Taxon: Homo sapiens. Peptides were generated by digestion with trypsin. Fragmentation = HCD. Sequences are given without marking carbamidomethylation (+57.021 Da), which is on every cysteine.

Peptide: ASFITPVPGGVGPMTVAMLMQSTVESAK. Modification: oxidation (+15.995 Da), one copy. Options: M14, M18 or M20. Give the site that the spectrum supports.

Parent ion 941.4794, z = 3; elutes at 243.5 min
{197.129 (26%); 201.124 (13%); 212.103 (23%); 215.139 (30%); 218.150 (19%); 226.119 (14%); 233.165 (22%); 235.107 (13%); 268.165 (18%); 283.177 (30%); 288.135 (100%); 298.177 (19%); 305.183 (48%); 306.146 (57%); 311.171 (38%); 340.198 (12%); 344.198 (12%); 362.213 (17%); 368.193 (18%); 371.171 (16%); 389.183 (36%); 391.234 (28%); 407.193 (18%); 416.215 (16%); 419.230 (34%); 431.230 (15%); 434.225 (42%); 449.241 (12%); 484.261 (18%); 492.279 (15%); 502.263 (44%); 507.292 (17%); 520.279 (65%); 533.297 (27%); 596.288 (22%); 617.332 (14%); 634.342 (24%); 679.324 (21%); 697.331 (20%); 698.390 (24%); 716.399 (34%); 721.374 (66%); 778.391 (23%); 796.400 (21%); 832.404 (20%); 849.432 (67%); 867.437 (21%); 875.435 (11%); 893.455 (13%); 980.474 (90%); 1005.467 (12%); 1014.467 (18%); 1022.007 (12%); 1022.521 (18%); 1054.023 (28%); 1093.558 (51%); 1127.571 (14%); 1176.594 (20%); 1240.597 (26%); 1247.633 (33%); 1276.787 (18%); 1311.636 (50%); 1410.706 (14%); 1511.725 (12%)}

Localized to M18: ASFITPVPGGVGPMTVAM[Oxidation]LMQSTVESAK. Fits M18, not M20: y9 at 980.474 and y10 at 1093.558. On the basis of y11 at 1240.597 and y12 at 1311.636, the site that fits is M18, not M14.

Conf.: very strong
Assigned peaks: b3-18 at 288.135, y9 at 980.474, y8 at 849.432, y7 at 721.374, b5 at 520.279, b3 at 306.146, y10 at 1093.558, y12 at 1311.636, y3 at 305.183, b5-18 at 502.263, y4 at 434.225, int VPGG at 311.171, b7 at 716.399, b4 at 419.230, y12-64 at 1247.633, int IT at 215.139, a4 at 391.234, y21^2 at 1054.023, y5 at 533.297, y11 at 1240.597, int PV at 197.129, y6 at 634.342, b7-18 at 698.390, int PGG at 212.103, y8-17 at 832.404, y11-64 at 1176.594, y2 at 218.150, int TPV at 298.177, int PGGVG at 368.193, int PVPGGV at 507.292, y4-18 at 416.215, int VAM[Oxidation]L at 431.230, b6 at 617.332, y13 at 1410.706, y2-17 at 201.124, int SF at 235.107, int SFIT at 449.241